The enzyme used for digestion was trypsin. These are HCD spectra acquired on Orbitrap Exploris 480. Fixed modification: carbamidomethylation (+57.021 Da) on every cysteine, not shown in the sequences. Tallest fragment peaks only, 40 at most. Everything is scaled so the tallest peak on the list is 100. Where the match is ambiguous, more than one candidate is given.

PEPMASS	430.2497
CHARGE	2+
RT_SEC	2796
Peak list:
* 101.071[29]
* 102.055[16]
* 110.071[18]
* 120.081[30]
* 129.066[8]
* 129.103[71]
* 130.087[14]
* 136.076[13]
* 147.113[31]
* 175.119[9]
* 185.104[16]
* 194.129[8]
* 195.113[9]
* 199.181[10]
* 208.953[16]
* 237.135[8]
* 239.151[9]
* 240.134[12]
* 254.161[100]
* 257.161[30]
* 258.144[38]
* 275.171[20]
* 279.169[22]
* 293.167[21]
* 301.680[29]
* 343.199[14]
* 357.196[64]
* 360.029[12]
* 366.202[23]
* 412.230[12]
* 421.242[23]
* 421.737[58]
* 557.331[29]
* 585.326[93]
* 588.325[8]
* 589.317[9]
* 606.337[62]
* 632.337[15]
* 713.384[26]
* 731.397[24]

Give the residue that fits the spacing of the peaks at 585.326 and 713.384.
The gap amounts to 128.058; the matching residue is glutamine (Q) at residue mass 128.059.

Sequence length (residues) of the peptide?
Residues: 7.

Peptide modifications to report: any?
None to report.

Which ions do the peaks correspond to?
147.113 y1 +K
275.171 y2 +Q
412.230 y3 +H
606.337 y5 +PP
254.161 b2 +PR
585.326 b5 +PPH
293.167 b5^2
713.384 b6 +Q
357.196 b6^2
129.103 y1-18
130.087 y1-17
257.161 y2-18
258.144 y2-17
237.135 b2-17
557.331 a5
421.242 prec-18^2
421.737 prec-17^2
195.113 internal-PP
101.071 immonium Q
110.071 immonium H

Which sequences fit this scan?
PRPPHQK
Match confidence: fairly high, 95%

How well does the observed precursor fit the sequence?
Calculated m/z: 430.2485; error: +2.8 ppm.